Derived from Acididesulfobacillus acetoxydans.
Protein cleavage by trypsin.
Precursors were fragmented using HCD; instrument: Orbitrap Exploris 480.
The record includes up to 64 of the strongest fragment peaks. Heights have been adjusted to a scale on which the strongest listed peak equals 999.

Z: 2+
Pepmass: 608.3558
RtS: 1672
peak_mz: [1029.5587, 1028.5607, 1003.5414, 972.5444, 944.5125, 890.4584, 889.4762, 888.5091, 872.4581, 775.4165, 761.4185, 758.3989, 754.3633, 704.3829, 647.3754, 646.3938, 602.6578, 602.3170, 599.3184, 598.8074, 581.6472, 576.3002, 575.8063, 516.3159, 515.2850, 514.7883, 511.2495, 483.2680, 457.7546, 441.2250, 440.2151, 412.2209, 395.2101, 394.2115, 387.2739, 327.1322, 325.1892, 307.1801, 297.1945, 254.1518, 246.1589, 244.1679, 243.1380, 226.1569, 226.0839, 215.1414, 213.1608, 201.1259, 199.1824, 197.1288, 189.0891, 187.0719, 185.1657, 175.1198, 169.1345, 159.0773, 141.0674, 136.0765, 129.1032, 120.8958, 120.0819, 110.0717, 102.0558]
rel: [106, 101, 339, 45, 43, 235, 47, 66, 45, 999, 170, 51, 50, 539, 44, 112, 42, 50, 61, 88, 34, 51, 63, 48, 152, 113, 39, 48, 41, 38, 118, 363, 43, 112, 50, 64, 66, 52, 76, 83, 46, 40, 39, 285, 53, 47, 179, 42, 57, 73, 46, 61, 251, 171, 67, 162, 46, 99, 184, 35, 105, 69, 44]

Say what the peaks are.
- y(1)+ +R, 175.1198
- y(2)+ +A, 246.1589
- y(6)+, 646.3938
- y(7)+ +D, 761.4185
- y(8)+ +E, 890.4584
- y(9)+ +L, 1003.5414
- b(2)+ +LV, 213.1608
- y(8)-H2O+, 872.4581
- a(2)+, 185.1657
- immonium E, 102.0558

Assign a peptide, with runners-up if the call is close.
#1 LVLEDSSLLAR (almost certain)

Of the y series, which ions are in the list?
y1, y2, y6, y7, y8 and y9.

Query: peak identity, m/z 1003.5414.
The ion y(9)+ gives the peak at m/z 1003.5414; it corresponds to the last 9 residues (LEDSSLLAR), charge 1+.